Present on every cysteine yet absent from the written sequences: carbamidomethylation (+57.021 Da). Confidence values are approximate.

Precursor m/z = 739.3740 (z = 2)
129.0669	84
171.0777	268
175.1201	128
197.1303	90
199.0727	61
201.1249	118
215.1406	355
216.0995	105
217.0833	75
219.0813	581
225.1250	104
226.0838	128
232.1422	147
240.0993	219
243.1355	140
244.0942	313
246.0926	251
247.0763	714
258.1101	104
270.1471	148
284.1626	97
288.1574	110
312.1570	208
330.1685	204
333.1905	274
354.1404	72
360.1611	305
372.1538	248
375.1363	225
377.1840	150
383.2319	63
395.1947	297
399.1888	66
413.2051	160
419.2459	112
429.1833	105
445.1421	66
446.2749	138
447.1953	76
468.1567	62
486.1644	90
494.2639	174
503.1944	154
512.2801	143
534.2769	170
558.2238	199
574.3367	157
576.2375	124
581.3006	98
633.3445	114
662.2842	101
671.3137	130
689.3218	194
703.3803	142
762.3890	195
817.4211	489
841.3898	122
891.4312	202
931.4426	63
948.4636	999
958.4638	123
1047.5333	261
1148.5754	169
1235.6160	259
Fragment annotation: y1 (175.1201), a2 (215.1406), b2-H2O (225.1250), y2 (232.1422), b2 (243.1355), internal STV-H2O (270.1471), internal STV (288.1574), b3-H2O (312.1570), b3 (330.1685), y3 (333.1905), internal NEQ-H2O (354.1404), internal NEQ (372.1538), internal MNE (375.1363), b4-H2O (413.2051), y4 (446.2749), internal MNEQ (503.1944), b5-H2O (512.2801), y5 (574.3367), y6 (703.3803), y7 (817.4211), y8-NH3 (931.4426), y8 (948.4636), y9 (1047.5333), y10 (1148.5754), y11 (1235.6160)
Best match: ELSTVMNEQITGR 99%
Elemental formula: C60H104N18O23S
Monoisotopic mass: 1476.7242 Da
Error: +6.2 ppm
Share of listed intensity explained: 46%
Backbone bonds with an ion: 11 of 12
Protein match: Dedicator of cytokinesis protein 10 (DOCK10, Q96BY6)
Location: 2140-2152
Organism: Homo sapiens

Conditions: Taxon: Homo sapiens. Note that fragmentation was by HCD.